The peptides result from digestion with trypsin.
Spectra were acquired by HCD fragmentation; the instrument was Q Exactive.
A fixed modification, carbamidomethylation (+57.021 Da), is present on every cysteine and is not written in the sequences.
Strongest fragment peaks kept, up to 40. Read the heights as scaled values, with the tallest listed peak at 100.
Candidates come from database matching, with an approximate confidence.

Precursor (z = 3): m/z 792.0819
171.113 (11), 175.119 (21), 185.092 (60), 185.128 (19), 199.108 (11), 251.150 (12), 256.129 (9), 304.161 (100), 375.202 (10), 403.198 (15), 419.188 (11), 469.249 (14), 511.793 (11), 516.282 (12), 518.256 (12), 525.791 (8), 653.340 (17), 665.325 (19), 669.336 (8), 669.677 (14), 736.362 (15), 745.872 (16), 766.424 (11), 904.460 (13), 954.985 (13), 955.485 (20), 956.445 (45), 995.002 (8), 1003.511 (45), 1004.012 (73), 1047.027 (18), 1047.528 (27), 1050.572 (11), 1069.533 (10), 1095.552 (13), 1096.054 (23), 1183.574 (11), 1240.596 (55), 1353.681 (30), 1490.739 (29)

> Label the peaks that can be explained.
y2 = 304.161 | y18 2+ iso1 = 1004.012 | int(PS) = 185.092 | y11 = 1240.596 | y18 2+ = 1003.511 | y8 = 956.445 | y12 = 1353.681 | y13 = 1490.739 | y19 2+ iso1 = 1047.528 | y20 2+ iso1 = 1096.054 | y1 = 175.119 | y17 2+ iso1 = 955.485 | b2 = 185.128 | y5 = 665.325 | y19 2+ = 1047.027 | int(PTGFIH) = 653.340 | y13 2+ = 745.872 | int(PTGF) = 403.198 | y6 = 736.362 | y17 2+ = 954.985 | y20 2+ = 1095.552 | y16 2+ = 904.460 | int(PTGFI) = 516.282 | int(IH) = 251.150 | y4 = 518.256 | y3 = 419.188 | int(PT) = 199.108 | y10 = 1183.574 | int(LG) = 171.113 | y9 = 1069.533 | int(GAFV) = 375.202 | int(APS) = 256.129 | y18-NH3 2+ = 995.002

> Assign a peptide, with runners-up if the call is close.
LAPSPTGFIHLGNLYGAFVDER
Estimated confidence: confident, 99%

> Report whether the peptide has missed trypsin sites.
Zero.

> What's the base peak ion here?
m/z 304.161 represents y2, namely the last 2 residues (ER), charge 1+.